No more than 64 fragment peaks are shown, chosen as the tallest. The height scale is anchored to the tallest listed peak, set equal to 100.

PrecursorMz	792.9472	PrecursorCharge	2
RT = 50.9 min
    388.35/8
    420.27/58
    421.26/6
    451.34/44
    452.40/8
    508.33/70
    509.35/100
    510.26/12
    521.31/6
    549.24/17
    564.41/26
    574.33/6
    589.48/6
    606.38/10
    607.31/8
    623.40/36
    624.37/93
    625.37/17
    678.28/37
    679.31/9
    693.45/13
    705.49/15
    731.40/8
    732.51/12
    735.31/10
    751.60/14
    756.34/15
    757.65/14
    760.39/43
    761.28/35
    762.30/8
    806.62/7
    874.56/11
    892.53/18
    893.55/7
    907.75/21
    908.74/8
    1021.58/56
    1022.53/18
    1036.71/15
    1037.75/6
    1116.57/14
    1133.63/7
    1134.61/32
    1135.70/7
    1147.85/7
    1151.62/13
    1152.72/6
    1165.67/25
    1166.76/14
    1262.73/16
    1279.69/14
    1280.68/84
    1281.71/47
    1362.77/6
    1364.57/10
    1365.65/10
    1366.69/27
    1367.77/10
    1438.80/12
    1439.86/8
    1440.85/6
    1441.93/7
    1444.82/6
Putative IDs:
* (itraq8)-DEETLELK(itraq8)	firm
PTMs: an iTRAQ 8-plex tag on the N-terminus and an iTRAQ 8-plex tag on K8
Chemical formula: C55[13C]14H117N15[15N]2O24
Calculated mass: 1583.8868 Da
Intensity explained: 37%
Backbone bonds with an ion: 7 of 7
Protein: Kinesin-like protein (Kif3b, A0ABK0LAF7)
Precursor neutral mass: 1583.880 Da
Order not shown by the fragments: none
Peak identities: 451.34 is y1 +K(itraq8), 564.41 is y2 +L, 693.45 is y3 +E, 806.62 is y4 +L, 907.75 is y5 +T, 1036.71 is y6 +E, 1165.67 is y7 +E, 420.27 is b1 +(itraq8)-D, 549.24 is b2 +E, 678.28 is b3 +E, 892.53 is b5 +TL, 1021.58 is b6 +E, 1134.61 is b7 +L, 574.33 is y7-H2O^2, 874.56 is b5-H2O, 1116.57 is b7-H2O, 521.31 is a2, 421.26 is b1 iso1, 452.40 is y1 iso1, 679.31 is b3 iso1, 893.55 is b5 iso1, 908.74 is y5 iso1, 1022.53 is b6 iso1, 1037.75 is y6 iso1, 1135.70 is b7 iso1, 1166.76 is y7 iso1

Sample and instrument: Taxonomy: Rattus rattus. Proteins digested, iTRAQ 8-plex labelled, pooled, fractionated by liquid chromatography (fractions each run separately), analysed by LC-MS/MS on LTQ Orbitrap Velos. Sample conditions: material: INS-1E insulinoma cells; strain: INS-1E. Protease: trypsin. MS instrument: LTQ Orbitrap Velos | fragmentation: CID. Fragment masses are of low resolution, good to about 0.5 m/z.